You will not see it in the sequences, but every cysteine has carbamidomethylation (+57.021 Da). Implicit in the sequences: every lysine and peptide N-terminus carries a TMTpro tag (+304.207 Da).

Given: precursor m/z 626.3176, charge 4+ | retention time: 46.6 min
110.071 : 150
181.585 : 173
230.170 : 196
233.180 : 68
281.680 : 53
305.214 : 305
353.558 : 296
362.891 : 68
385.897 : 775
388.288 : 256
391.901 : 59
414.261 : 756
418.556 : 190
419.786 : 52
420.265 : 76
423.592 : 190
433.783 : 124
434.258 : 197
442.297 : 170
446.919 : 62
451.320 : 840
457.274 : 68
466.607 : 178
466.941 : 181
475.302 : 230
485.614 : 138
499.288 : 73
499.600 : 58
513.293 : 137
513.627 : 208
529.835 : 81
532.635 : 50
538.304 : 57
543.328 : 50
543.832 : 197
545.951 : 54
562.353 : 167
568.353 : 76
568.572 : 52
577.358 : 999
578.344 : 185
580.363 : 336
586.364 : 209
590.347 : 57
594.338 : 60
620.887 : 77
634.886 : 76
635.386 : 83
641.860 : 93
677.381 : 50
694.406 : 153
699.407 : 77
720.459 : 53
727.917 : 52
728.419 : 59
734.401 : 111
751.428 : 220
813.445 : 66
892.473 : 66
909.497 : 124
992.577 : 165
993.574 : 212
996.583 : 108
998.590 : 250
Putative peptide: EKT[+79.9663]HS[+79.9663]LEGTGNEK
Estimated probability: 98%
Modifications: phosphorylation on T3 and phosphorylation on S5
Molecular formula: C82[13C]21H173N21[15N]6O39P2
Calculated monoisotopic mass: 2501.2386 Da
Precursor error: +1.1 ppm
Share of listed intensity explained: 30%
Protein: Histone deacetylase complex subunit SAP18, putative (PF3D7_0711400, Q8IBX6)
Protein's organism: Plasmodium falciparum
Measured neutral mass: 2501.241 Da
Ions assigned: [(451.320, "y1"), (580.363, "y2"), (694.406, "y3"), (751.428, "y4"), (909.497, "y6"), (434.258, "b1"), (433.783, "b2++"), (562.353, "y2-H2O"), (281.680, "y2-H2O++"), (677.381, "y3-NH3"), (734.401, "y4-NH3"), (892.473, "y6-NH3"), (475.302, "b3-H3PO4++"), (543.832, "b4-H3PO4++"), (110.071, "imm(H)"), (305.214, "whole tag")]

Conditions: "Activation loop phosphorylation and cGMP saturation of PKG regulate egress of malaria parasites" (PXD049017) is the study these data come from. organism=Plasmodium falciparum 3D7. Sample details: strain: 3D7; material: schizonts; treatment: compound 2 for 2 h then washout for 15 min; extract: phosphopeptides (SMOAC TiO2 and Fe-NTA), high pH reversed-phase fraction; tmt mix: PKG-GFP control, pkg T695A and pkg T695E lines (rapamycin treated), 3 biological x 2 technical replicates; fraction: 4. Proteins were proteolysed with trypsin. Peptides were fragmented with HCD and the spectra were recorded on Orbitrap Eclipse.